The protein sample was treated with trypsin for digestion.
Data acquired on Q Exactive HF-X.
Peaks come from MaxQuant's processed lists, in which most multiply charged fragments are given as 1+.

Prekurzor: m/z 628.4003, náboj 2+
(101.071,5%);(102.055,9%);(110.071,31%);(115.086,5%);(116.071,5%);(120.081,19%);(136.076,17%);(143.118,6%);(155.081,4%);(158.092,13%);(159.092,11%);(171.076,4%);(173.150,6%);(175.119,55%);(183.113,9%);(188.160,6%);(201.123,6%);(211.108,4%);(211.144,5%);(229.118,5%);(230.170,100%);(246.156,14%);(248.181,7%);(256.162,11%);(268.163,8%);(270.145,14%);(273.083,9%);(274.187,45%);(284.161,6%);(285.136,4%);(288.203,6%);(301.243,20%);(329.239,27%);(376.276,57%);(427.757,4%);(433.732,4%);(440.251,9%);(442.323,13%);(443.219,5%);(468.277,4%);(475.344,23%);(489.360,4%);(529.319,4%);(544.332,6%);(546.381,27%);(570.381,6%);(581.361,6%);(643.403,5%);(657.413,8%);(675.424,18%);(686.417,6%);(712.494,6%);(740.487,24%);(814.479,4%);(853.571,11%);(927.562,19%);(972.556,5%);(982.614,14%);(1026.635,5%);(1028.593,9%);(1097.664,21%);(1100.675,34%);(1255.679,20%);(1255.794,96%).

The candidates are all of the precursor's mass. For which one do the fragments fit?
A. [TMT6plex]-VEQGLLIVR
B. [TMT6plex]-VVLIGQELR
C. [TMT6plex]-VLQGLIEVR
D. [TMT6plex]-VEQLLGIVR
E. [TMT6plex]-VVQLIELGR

C, sequence [TMT6plex]-VLQGLIEVR.

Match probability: 0.99
Peak labels:
intact tag: 230.17
precursor: 1255.79
y1: 175.12
y2: 274.19
b1: 329.24
b5: 740.49
a1: 301.24
y8: 927.56
b7: 982.61
y1-NH3: 158.09
b2: 442.32
b6: 853.57
E immonium: 102.06
b3: 570.38
y6: 686.42
a5: 712.49
Q immonium: 101.07
y7: 814.48